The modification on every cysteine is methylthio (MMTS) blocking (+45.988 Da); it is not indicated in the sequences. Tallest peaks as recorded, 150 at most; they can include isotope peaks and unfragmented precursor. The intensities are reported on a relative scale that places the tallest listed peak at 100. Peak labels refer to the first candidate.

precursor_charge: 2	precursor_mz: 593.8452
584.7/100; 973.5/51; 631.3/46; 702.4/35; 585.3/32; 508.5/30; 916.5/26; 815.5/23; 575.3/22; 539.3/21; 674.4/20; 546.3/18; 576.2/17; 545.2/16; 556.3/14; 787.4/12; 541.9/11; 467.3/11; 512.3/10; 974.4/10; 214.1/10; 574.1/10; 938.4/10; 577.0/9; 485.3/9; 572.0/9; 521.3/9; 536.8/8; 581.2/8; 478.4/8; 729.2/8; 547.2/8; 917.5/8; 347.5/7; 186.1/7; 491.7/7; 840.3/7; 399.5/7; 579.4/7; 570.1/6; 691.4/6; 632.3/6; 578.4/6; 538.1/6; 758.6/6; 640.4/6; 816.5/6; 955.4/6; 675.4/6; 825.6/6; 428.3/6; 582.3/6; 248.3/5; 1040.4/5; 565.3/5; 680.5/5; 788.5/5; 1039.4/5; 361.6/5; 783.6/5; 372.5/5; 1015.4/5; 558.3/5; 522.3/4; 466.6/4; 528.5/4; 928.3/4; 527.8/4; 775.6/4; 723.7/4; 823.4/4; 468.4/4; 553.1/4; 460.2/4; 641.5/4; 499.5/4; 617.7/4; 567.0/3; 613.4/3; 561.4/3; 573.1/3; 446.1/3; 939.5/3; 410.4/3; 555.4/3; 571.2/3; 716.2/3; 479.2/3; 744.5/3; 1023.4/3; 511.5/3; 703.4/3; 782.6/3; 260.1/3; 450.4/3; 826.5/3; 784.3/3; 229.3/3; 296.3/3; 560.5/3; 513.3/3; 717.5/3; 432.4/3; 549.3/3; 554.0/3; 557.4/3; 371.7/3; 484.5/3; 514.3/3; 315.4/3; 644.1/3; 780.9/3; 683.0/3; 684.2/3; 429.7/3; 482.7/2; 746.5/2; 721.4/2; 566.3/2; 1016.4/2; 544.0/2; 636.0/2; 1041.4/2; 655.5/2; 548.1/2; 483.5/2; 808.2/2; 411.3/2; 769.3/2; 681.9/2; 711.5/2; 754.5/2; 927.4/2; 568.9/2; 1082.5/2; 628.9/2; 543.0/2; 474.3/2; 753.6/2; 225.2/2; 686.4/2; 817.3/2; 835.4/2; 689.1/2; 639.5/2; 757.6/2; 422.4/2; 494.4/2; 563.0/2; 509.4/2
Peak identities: a(2)+ = 186.1, b(2)+ = 214.1, y(2)+ = 260.1, y(4)+ = 460.2, b(5)-H2O+ = 467.3, y(10)-H2O++ = 478.4, b(5)+ = 485.3, y(11)++ = 536.8, b(6)-NH3+ = 539.3, b(6)+ or y(5)-H2O+ = 556.3, y(5)+ = 574.1, parent-H2O++ = 584.7, y(6)+ = 631.3, y(6)+ M+1 = 632.3, y(7)+ = 702.4, y(7)+ M+1 = 703.4, y(8)+ = 815.5, y(8)+ M+1 = 816.5, b(9)+ = 840.3, y(9)+ = 916.5, y(9)+ M+1 = 917.5, b(10)+ = 927.4, y(10)+ = 973.5, y(10)+ M+1 = 974.4
Assignment: NVGTLAGNLSIK
Conf.: 95%
Could also be: NVGTLAGNLSLK (prob. 5%)
Molecular formula: C51H91N15O17
Monoisotopic mass: 1185.6717 Da
Precursor error: +3.5 ppm
Intensity explained: 40%
Backbone bonds with an ion: 10 of 11
Precursor neutral mass: 1185.676 Da
Order taken from the database: I11-K12

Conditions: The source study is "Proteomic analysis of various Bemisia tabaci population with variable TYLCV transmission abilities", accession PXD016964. Taxonomy: Bemisia tabaci. Experimental condition: material: whole adult insects; medium: cotton seedlings. Protease for the digest: trypsin. What were the spectra measured on? LTQ Orbitrap Velos. Fragment masses are of low resolution, good to about 0.5 m/z.